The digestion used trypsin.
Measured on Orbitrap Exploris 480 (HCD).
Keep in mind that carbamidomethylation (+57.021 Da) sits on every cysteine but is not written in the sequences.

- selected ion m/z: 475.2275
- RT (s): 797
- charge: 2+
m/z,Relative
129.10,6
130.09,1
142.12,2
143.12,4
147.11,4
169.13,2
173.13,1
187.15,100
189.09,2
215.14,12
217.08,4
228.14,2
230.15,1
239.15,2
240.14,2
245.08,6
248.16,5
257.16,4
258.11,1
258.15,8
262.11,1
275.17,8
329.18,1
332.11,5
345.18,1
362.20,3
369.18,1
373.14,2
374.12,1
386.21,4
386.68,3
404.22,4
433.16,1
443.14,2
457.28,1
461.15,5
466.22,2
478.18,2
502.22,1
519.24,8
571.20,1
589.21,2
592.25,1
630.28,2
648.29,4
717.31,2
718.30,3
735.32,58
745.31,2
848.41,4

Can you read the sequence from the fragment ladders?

Precursor neutral mass is 948.440 Da (m/z 475.2275, charge state 2+).

y ions, from the C-terminus, starting at water plus a proton (19.018):
y1 147.11: +128.09 = K
y2 275.17: +128.06 = Q
y3 404.22: +129.05 = E
y4 519.24: +115.02 = D
y5 648.29: +129.05 = E
y6 735.32: +87.03 = S
y7 848.41: +113.09 = L/I
MH+ exceeds the last y ion by 101.04, corresponding to T

The assignment is TLSEDEQK, and calculation gives its mass as 948.440 Da. Caveat: nothing in these steps tells L from I.

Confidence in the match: high
Matched peaks: {"y1-H2O": 129.10, "y1-NH3": 130.09, "y1": 147.11, "a2": 187.15, "int. SE-CO": 189.09, "b2": 215.14, "int. SE": 217.08, "int. ED": 245.08, "y2-H2O": 257.16, "int. EQ": 258.11, "y2-NH3": 258.15, "y2": 275.17, "int. SED": 332.11, "int. DEQ": 373.14, "int. EDE": 374.12, "y3-H2O": 386.21, "y3": 404.22, "int. SEDE": 461.15, "parent-H2O++": 466.22, "y4-NH3": 502.22, "y4": 519.24, "y5-H2O": 630.28, "y5": 648.29, "y6-H2O": 717.31, "y6-NH3": 718.30, "y6": 735.32, "y7": 848.41}